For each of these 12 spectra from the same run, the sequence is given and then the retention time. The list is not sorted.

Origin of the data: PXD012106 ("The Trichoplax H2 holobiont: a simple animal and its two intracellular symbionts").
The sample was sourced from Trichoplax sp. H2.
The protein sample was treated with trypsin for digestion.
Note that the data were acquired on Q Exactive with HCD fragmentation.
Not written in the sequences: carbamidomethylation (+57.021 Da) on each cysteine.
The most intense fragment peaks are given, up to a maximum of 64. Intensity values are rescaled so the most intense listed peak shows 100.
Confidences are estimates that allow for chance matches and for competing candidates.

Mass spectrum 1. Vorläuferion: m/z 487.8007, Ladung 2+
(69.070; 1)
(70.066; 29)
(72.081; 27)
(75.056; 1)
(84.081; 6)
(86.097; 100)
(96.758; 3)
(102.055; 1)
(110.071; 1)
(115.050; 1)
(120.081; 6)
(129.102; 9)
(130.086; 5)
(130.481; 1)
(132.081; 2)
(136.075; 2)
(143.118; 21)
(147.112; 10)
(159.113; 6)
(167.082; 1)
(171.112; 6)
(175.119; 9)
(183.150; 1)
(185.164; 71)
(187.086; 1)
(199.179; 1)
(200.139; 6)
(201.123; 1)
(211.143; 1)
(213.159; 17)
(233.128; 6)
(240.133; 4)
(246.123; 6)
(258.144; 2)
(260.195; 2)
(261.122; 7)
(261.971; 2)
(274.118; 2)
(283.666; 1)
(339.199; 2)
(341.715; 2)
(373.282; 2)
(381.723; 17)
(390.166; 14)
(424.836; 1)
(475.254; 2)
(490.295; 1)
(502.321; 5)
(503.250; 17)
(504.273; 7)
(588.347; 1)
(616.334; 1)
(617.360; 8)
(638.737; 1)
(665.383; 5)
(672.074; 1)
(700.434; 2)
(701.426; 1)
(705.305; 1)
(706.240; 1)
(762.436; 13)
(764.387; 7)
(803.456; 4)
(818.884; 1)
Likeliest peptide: IVPYEIIK (very high, 99%)
Peak annotations: y1 (147.112), y2 (260.195), y3 (373.282), y4 (502.321), y5 (665.383), y6 (762.436), y6 2+ (381.723), b2 (213.159), y1-H2O (129.102), y1-NH3 (130.086), a2 (185.164), int PY-CO (233.128), int PY (261.122), int PYE (390.166), int PYEI (503.250), int PYEII (616.334), imm. P (70.066), imm. V (72.081), imm. K-NH3 (84.081), imm. L/I (86.097), imm. E (102.055), imm. Y (136.075)
Elution time: 184.6 minutes

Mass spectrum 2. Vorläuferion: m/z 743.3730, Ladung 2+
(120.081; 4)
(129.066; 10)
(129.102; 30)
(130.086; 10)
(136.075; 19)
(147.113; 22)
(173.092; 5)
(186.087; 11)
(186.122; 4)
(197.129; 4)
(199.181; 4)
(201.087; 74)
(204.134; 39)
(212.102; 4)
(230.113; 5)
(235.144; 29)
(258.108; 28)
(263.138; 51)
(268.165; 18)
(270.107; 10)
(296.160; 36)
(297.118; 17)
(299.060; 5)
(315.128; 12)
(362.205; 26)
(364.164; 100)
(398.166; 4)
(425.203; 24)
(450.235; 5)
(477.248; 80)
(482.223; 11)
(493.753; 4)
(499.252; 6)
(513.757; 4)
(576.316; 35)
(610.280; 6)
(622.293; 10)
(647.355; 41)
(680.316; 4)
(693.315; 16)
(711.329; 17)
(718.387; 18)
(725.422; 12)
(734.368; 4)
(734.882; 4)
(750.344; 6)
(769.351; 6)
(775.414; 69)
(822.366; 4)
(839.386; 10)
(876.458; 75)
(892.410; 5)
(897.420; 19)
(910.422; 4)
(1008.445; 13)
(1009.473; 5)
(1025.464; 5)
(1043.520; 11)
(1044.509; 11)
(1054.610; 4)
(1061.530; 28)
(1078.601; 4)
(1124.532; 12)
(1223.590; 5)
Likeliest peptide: (-17.03)-QLAEGQTGAAVICGK (very high, 99%)
Peak annotations: y1 (147.113), y2 (204.134), y3 (364.164), y4 (477.248), y5 (576.316), y6 (647.355), y7 (718.387), y8 (775.414), y9 (876.458), y11 (1061.530), b3 (296.160), b4 (425.203), b5 (482.223), b6 (610.280), b7 (711.329), b9 (839.386), b10 (910.422), y1-H2O (129.102), y1-NH3 (130.086), y2-H2O (186.122), y10-H2O 2+ (493.753), y11-H2O (1043.520), y11-NH3 (1044.509), b7-H2O (693.315), b8-H2O (750.344), b9-NH3 (822.366), b10-H2O (892.410), a2 (197.129), a3 (268.165), parent-H2O 2+ (734.368), int GA (129.066), int AE-CO (173.092), int GQ (186.087), int AE (201.087), int QT-H2O (212.102), int QT (230.113), int AEG (258.108), int EGQ-H2O (297.118), int EGQ (315.128)
Elution time: 200.4 minutes

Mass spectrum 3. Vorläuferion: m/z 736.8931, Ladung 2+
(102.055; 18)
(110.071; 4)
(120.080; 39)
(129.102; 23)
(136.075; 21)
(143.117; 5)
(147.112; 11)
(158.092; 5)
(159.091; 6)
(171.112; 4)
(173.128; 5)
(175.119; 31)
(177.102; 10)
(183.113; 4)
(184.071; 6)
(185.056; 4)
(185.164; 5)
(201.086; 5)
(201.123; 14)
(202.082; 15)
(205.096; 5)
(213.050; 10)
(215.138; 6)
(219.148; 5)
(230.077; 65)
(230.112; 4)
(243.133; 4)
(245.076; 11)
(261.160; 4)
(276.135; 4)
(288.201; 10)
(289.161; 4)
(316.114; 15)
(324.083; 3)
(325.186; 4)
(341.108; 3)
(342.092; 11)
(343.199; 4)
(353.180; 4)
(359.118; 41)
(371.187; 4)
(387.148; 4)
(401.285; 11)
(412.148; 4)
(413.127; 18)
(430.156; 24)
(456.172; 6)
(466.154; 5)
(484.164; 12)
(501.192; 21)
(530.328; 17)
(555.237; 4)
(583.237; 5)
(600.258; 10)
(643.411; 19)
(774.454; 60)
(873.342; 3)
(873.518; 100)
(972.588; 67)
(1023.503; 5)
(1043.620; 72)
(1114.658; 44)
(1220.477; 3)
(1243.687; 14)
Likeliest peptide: NDEAAVVMLELLR (very high, 99%)
Peak annotations: y1 (175.119), y2 (288.201), y3 (401.285), y4 (530.328), y5 (643.411), y6 (774.454), y7 (873.518), y8 (972.588), y9 (1043.620), y10 (1114.658), b2 (230.077), b3 (359.118), b4 (430.156), b5 (501.192), b6 (600.258), y1-NH3 (158.092), b2-NH3 (213.050), b3-H2O (341.108), b3-NH3 (342.092), b4-H2O (412.148), b4-NH3 (413.127), b5-NH3 (484.164), b6-NH3 (583.237), a2 (202.082), int AV-CO (143.117), int AV (171.112), int EA (201.086), int LE-CO (215.138), int LE (243.133), int DE (245.076), int DEA (316.114), int DEAA (387.148), imm. E (102.055)
Elution time: 396.8 minutes

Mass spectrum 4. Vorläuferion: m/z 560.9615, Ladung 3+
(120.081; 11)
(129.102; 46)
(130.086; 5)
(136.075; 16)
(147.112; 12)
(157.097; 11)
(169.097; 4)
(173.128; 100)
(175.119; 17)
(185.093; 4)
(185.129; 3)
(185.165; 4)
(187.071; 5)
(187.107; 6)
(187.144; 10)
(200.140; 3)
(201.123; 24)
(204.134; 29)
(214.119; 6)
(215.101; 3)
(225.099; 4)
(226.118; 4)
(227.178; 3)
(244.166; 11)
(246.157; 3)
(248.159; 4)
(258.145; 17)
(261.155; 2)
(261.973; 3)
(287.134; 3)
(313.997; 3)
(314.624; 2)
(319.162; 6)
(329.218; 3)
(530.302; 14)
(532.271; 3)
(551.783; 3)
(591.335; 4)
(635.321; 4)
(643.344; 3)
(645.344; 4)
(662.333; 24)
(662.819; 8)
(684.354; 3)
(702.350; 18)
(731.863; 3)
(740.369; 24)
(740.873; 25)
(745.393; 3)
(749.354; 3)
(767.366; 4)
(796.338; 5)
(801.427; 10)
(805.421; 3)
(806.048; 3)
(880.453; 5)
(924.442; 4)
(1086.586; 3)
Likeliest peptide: VDGVSHTAIVGDGNIAR (very high, 98%)
Peak annotations: y1 (175.119), y2 (246.157), y5 (530.302), y7 (702.350), y8 (801.427), y11 (1086.586), b2 (215.101), b8 (767.366), b9 (880.453), b8-H2O (749.354), a2 (187.107)
Elution time: 121.1 minutes

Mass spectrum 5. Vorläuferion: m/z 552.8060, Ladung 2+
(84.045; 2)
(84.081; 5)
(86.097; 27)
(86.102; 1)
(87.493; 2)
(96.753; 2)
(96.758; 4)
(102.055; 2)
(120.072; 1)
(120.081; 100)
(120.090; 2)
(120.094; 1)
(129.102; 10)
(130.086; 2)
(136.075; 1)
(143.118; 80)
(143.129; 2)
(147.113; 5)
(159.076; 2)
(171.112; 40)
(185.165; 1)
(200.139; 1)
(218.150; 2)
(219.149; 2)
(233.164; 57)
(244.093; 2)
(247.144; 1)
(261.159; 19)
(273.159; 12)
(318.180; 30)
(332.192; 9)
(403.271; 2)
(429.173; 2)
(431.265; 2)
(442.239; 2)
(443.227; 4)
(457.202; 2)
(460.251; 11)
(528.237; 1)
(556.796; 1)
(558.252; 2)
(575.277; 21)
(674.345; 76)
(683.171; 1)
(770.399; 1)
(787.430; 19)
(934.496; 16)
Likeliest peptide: AVFIVDQNAK (very high, 99%)
Peak annotations: y1 (147.113), y2 (218.150), y3 (332.192), y4 (460.251), y5 (575.277), y6 (674.345), y7 (787.430), y8 (934.496), b2 (171.112), b3 (318.180), b4 (431.265), y1-H2O (129.102), y1-NH3 (130.086), y2-H2O (200.139), y4-H2O (442.239), y4-NH3 (443.227), y5-NH3 (558.252), y7-NH3 (770.399), a2 (143.118), a4 (403.271), int VF-CO (219.149), int FI-CO (233.164), int DQ (244.093), int VF (247.144), int FI (261.159), int DQNA (429.173), int VDQN (457.202), imm. Q-NH3 (84.045), imm. K-NH3 (84.081), imm. L/I (86.097), imm. F (120.081)
Elution time: 131.0 minutes

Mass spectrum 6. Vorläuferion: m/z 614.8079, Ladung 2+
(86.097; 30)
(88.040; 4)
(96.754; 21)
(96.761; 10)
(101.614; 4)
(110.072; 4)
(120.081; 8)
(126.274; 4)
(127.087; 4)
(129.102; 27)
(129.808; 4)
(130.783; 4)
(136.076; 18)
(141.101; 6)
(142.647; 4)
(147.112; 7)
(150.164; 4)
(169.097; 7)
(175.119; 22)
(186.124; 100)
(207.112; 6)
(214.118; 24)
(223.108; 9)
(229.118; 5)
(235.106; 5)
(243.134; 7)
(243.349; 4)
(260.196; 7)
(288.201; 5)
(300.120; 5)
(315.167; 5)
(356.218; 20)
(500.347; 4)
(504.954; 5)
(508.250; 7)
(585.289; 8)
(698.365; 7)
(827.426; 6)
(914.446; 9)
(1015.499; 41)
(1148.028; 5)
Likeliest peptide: NVTSELCHIR (very high, 99%)
Peak annotations: y1 (175.119), y2 (288.201), y4 (585.289), y5 (698.365), y6 (827.426), y7 (914.446), y8 (1015.499), y8 2+ (508.250), b2 (214.118), b3 (315.167), a2 (186.124), int EL (243.134), imm. L/I (86.097), imm. H (110.072)
Elution time: 93.4 minutes

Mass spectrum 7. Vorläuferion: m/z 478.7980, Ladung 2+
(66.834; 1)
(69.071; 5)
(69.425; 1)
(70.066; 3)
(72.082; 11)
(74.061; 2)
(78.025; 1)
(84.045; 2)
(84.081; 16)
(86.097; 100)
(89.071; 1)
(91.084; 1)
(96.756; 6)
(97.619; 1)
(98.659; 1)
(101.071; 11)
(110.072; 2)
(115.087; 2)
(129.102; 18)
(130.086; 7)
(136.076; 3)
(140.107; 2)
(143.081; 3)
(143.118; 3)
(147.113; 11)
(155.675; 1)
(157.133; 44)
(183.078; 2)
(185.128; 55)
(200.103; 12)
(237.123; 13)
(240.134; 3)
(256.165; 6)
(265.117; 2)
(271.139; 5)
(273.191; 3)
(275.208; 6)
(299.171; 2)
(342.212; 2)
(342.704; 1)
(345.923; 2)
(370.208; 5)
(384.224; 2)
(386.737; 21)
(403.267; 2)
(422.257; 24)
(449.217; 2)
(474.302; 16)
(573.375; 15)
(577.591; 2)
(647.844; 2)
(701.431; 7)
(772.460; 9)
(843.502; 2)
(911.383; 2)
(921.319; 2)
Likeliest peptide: IAAQVAQKK (very high, 99%)
Peak annotations: y1 (147.113), y2 (275.208), y3 (403.267), y4 (474.302), y5 (573.375), y6 (701.431), y7 (772.460), y7 2+ (386.737), y8 (843.502), y8 2+ (422.257), b2 (185.128), b3 (256.165), b4 (384.224), y1-H2O (129.102), y1-NH3 (130.086), y6-NH3 2+ (342.704), a2 (157.133), int AA-CO (115.087), int AA (143.081), int AQ (200.103), int AAQ (271.139), int AQV (299.171), int AAQV (370.208), imm. V (72.082), imm. Q-NH3 (84.045), imm. K-NH3 (84.081), imm. L/I (86.097), imm. Q (101.071)
Elution time: 36.5 minutes

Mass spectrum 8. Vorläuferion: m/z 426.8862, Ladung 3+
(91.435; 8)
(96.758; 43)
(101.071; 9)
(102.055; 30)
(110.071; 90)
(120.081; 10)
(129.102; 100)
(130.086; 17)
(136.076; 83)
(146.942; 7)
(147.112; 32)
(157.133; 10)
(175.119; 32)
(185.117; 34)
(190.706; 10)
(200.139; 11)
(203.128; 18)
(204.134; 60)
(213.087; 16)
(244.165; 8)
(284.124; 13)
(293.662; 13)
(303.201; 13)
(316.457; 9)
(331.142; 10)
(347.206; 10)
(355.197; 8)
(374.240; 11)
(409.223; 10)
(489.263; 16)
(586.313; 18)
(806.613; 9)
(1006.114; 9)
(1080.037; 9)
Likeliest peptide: NIHAQEPDAVGK (very high, 99%)
Peak annotations: y1 (147.112), y2 (204.134), y3 (303.201), y4 (374.240), y5 (489.263), y6 (586.313), y6 2+ (293.662), y1-H2O (129.102), y1-NH3 (130.086), a2 (200.139), int PDA (284.124), imm. Q (101.071), imm. E (102.055), imm. H (110.071)
Elution time: 49.3 minutes

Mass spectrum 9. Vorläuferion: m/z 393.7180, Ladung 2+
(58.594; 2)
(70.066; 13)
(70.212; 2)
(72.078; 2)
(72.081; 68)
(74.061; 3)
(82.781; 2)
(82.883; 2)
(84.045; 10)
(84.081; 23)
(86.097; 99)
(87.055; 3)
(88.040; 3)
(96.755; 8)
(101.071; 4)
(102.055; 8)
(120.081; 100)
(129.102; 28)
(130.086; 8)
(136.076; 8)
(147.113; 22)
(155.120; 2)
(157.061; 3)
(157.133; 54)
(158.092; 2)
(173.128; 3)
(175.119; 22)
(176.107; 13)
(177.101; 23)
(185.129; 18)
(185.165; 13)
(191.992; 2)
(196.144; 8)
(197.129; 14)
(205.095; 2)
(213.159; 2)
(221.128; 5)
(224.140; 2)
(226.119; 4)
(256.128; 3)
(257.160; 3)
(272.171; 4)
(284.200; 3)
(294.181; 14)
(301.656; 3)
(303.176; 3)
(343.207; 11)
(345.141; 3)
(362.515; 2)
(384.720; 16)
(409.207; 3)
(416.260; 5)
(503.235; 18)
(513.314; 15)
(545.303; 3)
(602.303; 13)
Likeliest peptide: AIVCAPR (very high, 99%)
Peak annotations: y1 (175.119), y2 (272.171), y3 (343.207), y4 (503.235), y5 (602.303), y5 2+ (301.656), b2 (185.129), b3 (284.200), y1-NH3 (158.092), a2 (157.133), parent-H2O 2+ (384.720), int IV-CO (185.165), int IV (213.159), imm. P (70.066), imm. V (72.081), imm. L/I (86.097)
Elution time: 63.1 minutes

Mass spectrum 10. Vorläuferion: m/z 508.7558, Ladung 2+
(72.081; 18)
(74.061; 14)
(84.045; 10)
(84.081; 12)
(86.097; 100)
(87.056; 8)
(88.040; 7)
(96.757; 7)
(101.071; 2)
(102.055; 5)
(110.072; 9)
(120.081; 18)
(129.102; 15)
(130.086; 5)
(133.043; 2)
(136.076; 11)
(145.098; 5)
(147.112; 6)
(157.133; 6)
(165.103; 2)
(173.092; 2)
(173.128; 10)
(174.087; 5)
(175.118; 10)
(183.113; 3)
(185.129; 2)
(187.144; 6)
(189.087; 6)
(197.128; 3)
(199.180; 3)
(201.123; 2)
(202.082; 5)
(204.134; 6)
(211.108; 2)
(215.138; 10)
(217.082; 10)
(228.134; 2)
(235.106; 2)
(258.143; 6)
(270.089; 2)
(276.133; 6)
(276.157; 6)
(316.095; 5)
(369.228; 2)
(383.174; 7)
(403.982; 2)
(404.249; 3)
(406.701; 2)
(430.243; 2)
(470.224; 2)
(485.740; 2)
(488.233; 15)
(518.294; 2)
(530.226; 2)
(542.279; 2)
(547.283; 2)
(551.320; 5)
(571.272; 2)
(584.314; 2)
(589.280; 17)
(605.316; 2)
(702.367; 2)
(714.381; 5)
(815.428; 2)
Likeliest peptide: NSTYFSLGK (very high, 99%)
Peak annotations: y1 (147.112), y2 (204.134), y4 (404.249), y5 (551.320), y6 (714.381), y7 (815.428), b2 (202.082), y1-H2O (129.102), y1-NH3 (130.086), a1 (87.056), a2 (174.087), int SLG (258.143), imm. T (74.061), imm. K-NH3 (84.081), imm. L/I (86.097), imm. F (120.081), imm. Y (136.076)
Elution time: 132.5 minutes

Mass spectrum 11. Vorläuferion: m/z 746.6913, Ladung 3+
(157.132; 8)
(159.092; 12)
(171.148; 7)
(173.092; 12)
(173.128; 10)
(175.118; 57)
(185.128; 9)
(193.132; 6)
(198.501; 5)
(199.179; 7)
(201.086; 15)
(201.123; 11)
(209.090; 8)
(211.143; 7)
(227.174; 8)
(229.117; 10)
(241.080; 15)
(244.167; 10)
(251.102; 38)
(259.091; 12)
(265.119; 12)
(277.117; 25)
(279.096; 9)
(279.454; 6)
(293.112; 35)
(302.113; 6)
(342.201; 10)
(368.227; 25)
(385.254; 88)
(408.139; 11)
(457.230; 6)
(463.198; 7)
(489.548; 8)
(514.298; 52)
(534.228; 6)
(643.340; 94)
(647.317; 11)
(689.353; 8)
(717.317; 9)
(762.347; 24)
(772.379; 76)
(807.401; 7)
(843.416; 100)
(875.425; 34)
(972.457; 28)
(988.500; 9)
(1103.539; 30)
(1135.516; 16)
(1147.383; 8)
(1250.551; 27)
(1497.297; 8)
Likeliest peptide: IAFEWDLLDYEAEEEPLR (very high, 99%)
Peak annotations: y1 (175.118), y3 (385.254), y3 2+ (193.132), y4 (514.298), y5 (643.340), y6 (772.379), y7 (843.416), y8 (972.457), y9 (1135.516), y10 (1250.551), b2 (185.128), b5 (647.317), b6 (762.347), b7 (875.425), b8 (988.500), b9 (1103.539), y3-NH3 (368.227), a2 (157.132), int EA-CO (173.092), int LL-CO (199.179), int EA (201.086), int DL-CO (201.123), int PL (211.143), int LL (227.174), int DL (229.117), int EE-H2O (241.080), int DY-CO (251.102), int EE (259.091), int YE-CO (265.119), int FE (277.117), int DY (279.096), int YE (293.112), int WD (302.113), int DLL (342.201), int DYE (408.139), int DLLD (457.230), int FEW (463.198), imm. W (159.092)
Elution time: 397.4 minutes

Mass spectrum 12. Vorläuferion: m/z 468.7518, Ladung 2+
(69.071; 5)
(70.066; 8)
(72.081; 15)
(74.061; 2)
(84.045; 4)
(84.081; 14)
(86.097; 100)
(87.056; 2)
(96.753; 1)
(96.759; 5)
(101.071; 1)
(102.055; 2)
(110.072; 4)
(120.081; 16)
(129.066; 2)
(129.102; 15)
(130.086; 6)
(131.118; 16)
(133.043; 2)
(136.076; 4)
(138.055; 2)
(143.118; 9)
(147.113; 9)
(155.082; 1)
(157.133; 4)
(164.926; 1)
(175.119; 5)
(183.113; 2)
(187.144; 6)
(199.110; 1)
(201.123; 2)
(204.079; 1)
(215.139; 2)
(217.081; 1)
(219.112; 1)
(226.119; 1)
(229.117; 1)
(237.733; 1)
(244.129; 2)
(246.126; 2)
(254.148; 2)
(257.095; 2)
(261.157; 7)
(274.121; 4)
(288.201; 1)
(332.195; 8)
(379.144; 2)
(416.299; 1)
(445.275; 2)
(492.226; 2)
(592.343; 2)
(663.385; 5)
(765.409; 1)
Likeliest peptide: ICAFLANK (very high, 99%)
Peak annotations: y1 (147.113), y2 (261.157), y3 (332.195), y4 (445.275), y5 (592.343), y6 (663.385), b2 (274.121), b4 (492.226), y1-H2O (129.102), y1-NH3 (130.086), y2-NH3 (244.129), a2 (246.126), int AF (219.112), int CAF (379.144), imm. K-NH3 (84.081), imm. L/I (86.097), imm. N (87.056), imm. F (120.081), imm. C(cam) (133.043)
Elution time: 117.9 minutes